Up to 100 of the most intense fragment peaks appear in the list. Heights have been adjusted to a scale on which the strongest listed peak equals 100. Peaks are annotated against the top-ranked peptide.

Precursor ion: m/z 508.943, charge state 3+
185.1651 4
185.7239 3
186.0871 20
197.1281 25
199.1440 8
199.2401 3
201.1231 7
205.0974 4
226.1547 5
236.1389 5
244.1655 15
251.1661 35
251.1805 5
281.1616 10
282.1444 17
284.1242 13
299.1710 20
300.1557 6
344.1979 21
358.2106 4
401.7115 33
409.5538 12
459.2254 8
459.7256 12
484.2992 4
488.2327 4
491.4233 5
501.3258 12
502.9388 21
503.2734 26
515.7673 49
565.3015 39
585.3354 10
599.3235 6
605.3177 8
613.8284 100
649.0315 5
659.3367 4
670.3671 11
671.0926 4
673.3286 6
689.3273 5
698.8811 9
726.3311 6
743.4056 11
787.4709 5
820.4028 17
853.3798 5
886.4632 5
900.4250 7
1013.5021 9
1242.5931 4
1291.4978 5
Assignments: 501.3258 [y4+] | 251.1661 [y4++] | 344.1979 [y6++ +AD] | 401.7115 [y7++ +D] | 459.2254 [y8++ +D] | 515.7673 [y9++ +L] | 565.3015 [y10++ +V] | 613.8284 [y11++ +P] | 409.5538 [y11+++] | 670.3671 [y12++ +L] | 698.8811 [y13++ +G] | 186.0871 [b2+ +QG] | 299.1710 [b3+ +L] | 484.2992 [y4-NH3+] | 599.3235 [y5-NH3+] | 900.4250 [y8-NH3+] | 1013.5021 [y9-NH3+] | 605.3177 [y11-NH3++] | 281.1616 [b3-H2O+] | 282.1444 [b3-NH3+] | 502.9388 [precursor-H2O+++] | 197.1281 [internal-PV] | 503.2734 [precursor-H2O+++ isotope]
Match: QGLPVLDDADGRLR
Certainty: 99%
PTMs: none | Calculated monoisotopic mass: 1523.8056 Da | Intensity explained: 72% | Backbone bonds with an ion: 9 of 13 | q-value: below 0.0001 | Protein match: Transketolase (tkt, Q8KBB9) | Position in protein: 537-550 | Taxon: Chlorobaculum tepidum | Measured neutral mass: 1523.807 Da

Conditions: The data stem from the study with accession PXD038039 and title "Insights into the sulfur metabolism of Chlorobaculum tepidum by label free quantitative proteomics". The analysed material came from Chlorobaculum tepidum TLS. Experimental condition: material: whole cell lysate; time: 40 hours post incubation. For digestion, trypsin was used. The peptide ions were fragmented by HCD.